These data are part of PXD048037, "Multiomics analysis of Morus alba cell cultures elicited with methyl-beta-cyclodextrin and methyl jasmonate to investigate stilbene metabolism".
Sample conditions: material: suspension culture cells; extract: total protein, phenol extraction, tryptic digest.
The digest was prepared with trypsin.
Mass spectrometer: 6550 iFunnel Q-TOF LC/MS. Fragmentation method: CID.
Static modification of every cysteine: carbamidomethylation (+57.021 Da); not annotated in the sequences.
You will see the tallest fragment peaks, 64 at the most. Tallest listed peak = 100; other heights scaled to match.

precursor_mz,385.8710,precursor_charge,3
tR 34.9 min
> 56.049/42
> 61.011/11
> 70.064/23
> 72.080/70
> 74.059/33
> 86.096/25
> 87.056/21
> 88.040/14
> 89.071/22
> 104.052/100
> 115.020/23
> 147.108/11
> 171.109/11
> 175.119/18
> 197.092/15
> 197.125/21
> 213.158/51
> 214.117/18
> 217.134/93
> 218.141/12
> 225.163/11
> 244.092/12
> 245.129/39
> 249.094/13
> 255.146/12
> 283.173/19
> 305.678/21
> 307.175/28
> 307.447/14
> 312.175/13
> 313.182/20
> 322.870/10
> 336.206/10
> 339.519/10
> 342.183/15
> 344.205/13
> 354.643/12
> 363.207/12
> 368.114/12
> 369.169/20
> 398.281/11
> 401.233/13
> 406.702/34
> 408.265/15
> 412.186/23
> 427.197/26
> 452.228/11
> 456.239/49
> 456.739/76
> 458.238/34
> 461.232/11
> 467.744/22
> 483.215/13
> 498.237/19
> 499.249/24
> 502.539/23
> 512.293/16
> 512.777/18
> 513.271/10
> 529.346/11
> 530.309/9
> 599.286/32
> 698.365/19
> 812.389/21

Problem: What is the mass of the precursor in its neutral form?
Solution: Subtract 1.00728 from the m/z and multiply the result by 3: 1154.591 Da.

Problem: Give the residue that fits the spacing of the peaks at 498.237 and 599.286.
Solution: The two peaks differ by 101.049; this matches threonine (T), residue mass 101.048.

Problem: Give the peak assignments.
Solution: y_1 +R = 175.119, y_2 +H = 312.175, y_3 +D = 427.197, y_4 +A = 498.237, y_5 +T = 599.286, y_6 +V = 698.365, y_7 +N = 812.389, y_7²⁺ = 406.702, y_8²⁺ +V = 456.239, y_9²⁺ +L = 512.777, b_2 +ML = 245.129, b_3 +V = 344.205, b_4 +N = 458.238, a_2 = 217.134, LV internal = 213.158, VN internal = 214.117, immonium V = 72.080, immonium T = 74.059, immonium L/I = 86.096, immonium D = 88.040, immonium M = 104.052

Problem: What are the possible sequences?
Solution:
* MLVNVTADHR (99%)

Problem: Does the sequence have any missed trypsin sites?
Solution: No.

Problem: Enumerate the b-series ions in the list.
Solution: b2, b3 and b4.